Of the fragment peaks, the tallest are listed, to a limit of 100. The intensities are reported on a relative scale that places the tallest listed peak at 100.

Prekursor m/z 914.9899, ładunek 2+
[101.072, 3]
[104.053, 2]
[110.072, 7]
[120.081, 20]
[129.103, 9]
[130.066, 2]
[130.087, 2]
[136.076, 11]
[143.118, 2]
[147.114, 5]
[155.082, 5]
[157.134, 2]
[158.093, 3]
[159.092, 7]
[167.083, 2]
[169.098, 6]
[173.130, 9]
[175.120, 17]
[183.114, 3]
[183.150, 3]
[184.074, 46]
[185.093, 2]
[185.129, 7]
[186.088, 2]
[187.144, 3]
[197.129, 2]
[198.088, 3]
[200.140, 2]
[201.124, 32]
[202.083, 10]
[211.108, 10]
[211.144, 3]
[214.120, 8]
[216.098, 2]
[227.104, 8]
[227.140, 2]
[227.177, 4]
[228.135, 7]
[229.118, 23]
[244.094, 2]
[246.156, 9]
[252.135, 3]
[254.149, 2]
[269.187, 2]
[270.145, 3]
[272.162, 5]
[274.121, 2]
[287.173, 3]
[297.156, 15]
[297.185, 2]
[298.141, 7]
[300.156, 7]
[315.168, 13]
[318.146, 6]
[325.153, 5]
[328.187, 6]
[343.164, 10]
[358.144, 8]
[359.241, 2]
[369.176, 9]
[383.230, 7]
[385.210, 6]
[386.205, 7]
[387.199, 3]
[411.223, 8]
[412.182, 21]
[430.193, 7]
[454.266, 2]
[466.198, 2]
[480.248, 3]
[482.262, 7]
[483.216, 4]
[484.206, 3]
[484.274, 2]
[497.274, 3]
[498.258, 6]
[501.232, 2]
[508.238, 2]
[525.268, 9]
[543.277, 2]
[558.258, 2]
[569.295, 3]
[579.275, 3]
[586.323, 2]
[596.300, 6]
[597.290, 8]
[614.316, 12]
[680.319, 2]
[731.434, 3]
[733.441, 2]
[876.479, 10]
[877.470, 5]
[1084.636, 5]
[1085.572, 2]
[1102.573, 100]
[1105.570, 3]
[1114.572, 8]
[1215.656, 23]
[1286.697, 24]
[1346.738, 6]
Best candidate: DLNSLAIPEMLSWLAR, high
Elemental formula: C82H133N21O24S
Share of listed intensity explained: 64%
Taxon: Neurospora crassa
Measured neutral mass: 1827.965 Da
Peak annotations:
ion	m/z
y1	175.120
y2	246.156
y3	359.241
y7	876.479
y9	1102.573
y10	1215.656
y11	1286.697
b2	229.118
b3	343.164
b4	430.193
b5	543.277
b6	614.316
y1-NH3	158.093
b2-H2O	211.108
b3-H2O	325.153
b4-H2O	412.182
b5-H2O	525.268
b6-H2O	596.300
b6-NH3	597.290
a2	201.124
a3	315.168
a6	586.323
int(LA-CO)	157.134
int(IP-CO)	183.150
int(NS-H2O)	184.074
int(LA)	185.129
int(LN-CO)	200.140
int(NS)	202.083
int(IP)	211.144
int(PE)	227.104
int(LN)	228.135
int(SLA-H2O)	254.149
int(SLA)	272.162
int(SW)	274.121
int(PEM)	358.144
int(NSLA)	386.205
int(AIPE)	411.223
int(PEMLS)	558.258
immonium M	104.053
immonium W	159.092

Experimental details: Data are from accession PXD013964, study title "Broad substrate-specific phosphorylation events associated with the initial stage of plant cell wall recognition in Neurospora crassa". The sample comes from Neurospora crassa. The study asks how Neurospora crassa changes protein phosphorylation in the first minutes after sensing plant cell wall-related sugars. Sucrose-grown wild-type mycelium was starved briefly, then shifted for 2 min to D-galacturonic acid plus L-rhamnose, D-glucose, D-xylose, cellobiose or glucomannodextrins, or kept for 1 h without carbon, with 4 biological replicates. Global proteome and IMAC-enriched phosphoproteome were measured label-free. Conditions of this sample: strain: FGSC 2489; genotype: wild type; medium: Vogel's salts, pre-grown on 2% sucrose; treatment: D-xylose; dose: 2 mM; time: 2 minute. The proteins underwent trypsin digestion. Instrument: Q Exactive.